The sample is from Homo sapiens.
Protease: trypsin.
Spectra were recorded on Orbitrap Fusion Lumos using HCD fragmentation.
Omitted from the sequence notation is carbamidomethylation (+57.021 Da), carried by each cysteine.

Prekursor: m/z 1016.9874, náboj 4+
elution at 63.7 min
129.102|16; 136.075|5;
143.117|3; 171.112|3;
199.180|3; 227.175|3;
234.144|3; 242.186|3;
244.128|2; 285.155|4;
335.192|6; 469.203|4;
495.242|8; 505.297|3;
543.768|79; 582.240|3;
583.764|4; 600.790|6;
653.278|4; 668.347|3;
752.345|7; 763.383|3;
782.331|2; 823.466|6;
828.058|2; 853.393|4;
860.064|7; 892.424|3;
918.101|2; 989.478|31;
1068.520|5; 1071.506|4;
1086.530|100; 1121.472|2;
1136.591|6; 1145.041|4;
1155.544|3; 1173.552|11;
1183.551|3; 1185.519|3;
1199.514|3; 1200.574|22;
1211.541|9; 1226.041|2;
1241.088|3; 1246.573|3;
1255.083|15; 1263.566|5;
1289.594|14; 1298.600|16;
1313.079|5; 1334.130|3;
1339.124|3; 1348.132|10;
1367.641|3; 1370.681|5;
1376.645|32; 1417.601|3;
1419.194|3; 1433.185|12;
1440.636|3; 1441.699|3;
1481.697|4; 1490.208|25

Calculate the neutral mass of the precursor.
4063.920 Da, i.e. (m/z − 1.00728) × 4.

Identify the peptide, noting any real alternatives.
ILKPAEGNPTDQAGFSEDRDFGYSVGLNPPEEEAVTSK [almost certain]

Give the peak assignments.
y2 +SK at 234.144, y3 +T at 335.192, y5 +AV at 505.297, y7 +EE at 763.383, y8 +E at 892.424, y9 +P at 989.478, y9++ at 495.242, y10 +P at 1086.530, y10++ at 543.768, y11 +N at 1200.574, y11++ at 600.790, y13 +GL at 1370.681, y21++ at 1155.544, b2 +IL at 227.175, b8 at 823.466, b11 +PTD at 1136.591, b13++ +QA at 668.347, b20++ at 1071.506, b21++ +F at 1145.041, b22++ +G at 1173.552, b23++ +Y at 1255.083, b24++ +S at 1298.600, b25++ +V at 1348.132, b26++ +G at 1376.645, b26+++ at 918.101, b27++ +L at 1433.185, b28++ +N at 1490.208, y1-H2O at 129.102, y10-H2O at 1068.520, y11-NH3 at 1183.551, b23-NH3++ at 1246.573, b24-H2O++ at 1289.594, b25-H2O++ at 1339.124, b26-H2O++ at 1367.641, b28-NH3++ at 1481.697, a2 at 199.180, internal-GL-CO at 143.117, internal-GL at 171.112, internal-LK at 242.186, internal-SVG at 244.128, internal-GLN at 285.155, internal-PAEGN at 469.203, internal-PPEEE at 582.240, internal-PPEEEA at 653.278, imm Y at 136.075

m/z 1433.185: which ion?
The ion b27++ gives the peak at m/z 1433.185; it corresponds to the first 27 residues (ILKPAEGNPTDQAGFSEDRDFGYSVGL), charge 2+.

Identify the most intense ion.
m/z 1086.530: y10, the last 10 residues (PPEEEAVTSK), charge 1+.